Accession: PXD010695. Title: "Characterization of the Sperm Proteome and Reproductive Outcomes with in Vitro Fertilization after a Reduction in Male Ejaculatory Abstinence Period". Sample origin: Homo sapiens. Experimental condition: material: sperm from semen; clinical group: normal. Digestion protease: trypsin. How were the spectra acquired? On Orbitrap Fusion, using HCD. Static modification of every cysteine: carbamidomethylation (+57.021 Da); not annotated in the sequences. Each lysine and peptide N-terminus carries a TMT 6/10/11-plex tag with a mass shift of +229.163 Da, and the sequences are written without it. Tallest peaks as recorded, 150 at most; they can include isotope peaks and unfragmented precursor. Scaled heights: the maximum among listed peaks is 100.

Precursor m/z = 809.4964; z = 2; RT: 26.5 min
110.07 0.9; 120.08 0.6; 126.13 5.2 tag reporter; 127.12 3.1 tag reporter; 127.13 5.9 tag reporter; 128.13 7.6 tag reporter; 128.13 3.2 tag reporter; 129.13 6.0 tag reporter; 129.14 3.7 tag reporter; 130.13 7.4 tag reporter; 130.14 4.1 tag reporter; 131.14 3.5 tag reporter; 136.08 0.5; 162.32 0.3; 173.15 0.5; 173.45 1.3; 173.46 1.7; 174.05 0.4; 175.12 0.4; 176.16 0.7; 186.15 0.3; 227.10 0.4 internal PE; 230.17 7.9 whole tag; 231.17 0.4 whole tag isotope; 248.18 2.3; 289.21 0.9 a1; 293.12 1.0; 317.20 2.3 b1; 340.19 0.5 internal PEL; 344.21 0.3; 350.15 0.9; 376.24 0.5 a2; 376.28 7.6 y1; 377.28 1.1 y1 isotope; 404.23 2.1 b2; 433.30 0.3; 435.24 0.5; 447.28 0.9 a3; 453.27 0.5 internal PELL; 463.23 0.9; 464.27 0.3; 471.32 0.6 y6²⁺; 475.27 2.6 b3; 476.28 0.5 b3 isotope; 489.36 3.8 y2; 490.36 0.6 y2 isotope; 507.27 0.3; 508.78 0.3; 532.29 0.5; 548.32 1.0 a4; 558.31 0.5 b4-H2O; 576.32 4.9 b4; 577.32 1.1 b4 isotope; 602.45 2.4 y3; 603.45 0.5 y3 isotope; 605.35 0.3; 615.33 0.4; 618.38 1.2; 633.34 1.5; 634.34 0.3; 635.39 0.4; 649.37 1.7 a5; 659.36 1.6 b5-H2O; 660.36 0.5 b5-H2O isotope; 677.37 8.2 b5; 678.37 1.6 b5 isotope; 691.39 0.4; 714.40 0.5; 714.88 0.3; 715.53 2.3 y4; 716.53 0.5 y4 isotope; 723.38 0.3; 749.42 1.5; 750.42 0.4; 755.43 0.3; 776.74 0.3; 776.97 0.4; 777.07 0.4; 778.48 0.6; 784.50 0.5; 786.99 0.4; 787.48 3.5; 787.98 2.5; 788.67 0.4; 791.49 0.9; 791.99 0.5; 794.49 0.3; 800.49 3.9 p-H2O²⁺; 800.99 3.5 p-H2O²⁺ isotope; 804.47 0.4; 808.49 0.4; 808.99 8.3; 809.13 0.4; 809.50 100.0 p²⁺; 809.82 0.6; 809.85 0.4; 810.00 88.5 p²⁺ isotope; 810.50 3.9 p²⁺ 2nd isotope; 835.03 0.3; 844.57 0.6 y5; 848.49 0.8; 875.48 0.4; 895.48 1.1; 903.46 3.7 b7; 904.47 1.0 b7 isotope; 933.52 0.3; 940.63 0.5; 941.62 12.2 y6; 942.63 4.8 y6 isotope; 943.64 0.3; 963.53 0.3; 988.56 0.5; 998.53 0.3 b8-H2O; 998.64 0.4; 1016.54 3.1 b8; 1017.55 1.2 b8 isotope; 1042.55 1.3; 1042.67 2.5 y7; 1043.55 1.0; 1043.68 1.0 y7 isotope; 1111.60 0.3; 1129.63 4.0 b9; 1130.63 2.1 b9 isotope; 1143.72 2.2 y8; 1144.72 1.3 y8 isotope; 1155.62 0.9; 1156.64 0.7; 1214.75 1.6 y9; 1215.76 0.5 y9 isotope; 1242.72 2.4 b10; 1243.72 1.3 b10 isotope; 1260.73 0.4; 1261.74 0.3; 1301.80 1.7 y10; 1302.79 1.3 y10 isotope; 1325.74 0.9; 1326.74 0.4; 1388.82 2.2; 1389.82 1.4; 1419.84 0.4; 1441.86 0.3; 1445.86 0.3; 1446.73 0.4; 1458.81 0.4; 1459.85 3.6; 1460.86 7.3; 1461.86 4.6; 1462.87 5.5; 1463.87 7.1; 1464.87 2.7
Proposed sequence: SSATTPELLLK, 99%
Chemical formula: C67[13C]8H130N14[15N]2O22 | Matched intensity: 80% | Bond coverage: 10 of 10 | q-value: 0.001 | Protein: Cytoplasmic dynein 1 heavy chain 1 (DYNC1H1, Q14204) | Position in protein: 2623-2633 | Organism: Homo sapiens | Observed mass: 1616.978 Da | Peptide ends: one end was not made by the enzyme | Residues the ladder does not order: none